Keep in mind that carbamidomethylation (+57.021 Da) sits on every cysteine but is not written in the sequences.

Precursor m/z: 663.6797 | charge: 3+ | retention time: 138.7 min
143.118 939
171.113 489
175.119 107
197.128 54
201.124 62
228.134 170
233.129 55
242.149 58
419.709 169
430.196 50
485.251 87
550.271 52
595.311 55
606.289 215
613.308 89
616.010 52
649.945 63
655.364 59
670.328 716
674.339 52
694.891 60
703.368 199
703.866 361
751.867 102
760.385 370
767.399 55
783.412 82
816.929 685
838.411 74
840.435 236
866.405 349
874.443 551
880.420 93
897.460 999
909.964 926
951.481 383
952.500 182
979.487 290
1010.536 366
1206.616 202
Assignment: none found
Observed mass: 1988.017 Da

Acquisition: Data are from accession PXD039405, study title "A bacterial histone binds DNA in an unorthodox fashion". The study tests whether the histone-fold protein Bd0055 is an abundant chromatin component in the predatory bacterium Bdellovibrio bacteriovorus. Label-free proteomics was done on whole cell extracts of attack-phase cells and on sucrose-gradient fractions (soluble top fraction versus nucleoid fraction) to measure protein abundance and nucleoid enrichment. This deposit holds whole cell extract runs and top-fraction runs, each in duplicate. Sample conditions: organism: Bdellovibrio bacteriovorus; material: cells; extract: whole cell extract; method: Q Exactive, HCD, 120 min gradient. The proteins had been digested by trypsin. Fragmentation method: HCD.